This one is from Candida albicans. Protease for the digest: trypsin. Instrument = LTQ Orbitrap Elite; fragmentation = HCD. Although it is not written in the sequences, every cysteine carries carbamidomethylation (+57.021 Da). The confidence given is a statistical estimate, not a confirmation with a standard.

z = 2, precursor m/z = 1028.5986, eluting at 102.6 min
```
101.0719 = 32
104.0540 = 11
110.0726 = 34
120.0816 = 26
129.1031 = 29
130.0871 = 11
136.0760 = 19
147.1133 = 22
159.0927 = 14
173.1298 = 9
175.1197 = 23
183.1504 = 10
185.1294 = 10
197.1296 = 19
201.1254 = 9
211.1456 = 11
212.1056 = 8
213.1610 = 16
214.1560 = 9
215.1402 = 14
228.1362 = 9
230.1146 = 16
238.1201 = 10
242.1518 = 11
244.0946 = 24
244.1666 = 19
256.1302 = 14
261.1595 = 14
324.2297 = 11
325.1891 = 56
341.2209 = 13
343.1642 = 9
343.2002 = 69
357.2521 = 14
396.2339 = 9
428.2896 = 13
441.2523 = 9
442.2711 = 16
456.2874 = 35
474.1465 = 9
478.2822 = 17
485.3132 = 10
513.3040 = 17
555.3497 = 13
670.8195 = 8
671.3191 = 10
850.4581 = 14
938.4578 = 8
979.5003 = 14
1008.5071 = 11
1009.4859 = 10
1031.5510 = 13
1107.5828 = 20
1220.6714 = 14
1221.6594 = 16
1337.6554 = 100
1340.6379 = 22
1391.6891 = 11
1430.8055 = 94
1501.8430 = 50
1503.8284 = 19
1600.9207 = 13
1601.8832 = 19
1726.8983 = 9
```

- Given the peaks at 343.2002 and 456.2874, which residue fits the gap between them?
  Taking the difference yields 113.0872, in agreement with leucine or isoleucine (L/I), residue mass 113.0841.

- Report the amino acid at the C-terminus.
  K (lysine).

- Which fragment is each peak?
  y1	147.11
y2	244.17
y4	478.28
y9	1008.51
y10	1107.58
y11	1220.67
y13	1430.81
y14	1501.84
y15	1600.92
b2	215.14
b3	343.20
b4	456.29
b5	555.35
y1-H2O	129.10
y1-NH3	130.09
b2-H2O	197.13
b3-H2O	325.19
a4	428.29
internal TV-CO	173.13
internal PI-CO	183.15
internal TV	201.13
internal PI	211.15
internal NP	212.11
internal IV	213.16
internal QI-CO	214.16
internal TQ	230.11
internal QI	242.15
internal EN	244.09
internal PII	324.23
internal QIV	341.22
internal VEN	343.16
internal TQIV	442.27
Imm-Q	101.07
Imm-H	110.07

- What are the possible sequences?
  ITQIVAPIIVSTVENPHPK
Estimated probability: 98%

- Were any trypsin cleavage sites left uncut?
  No.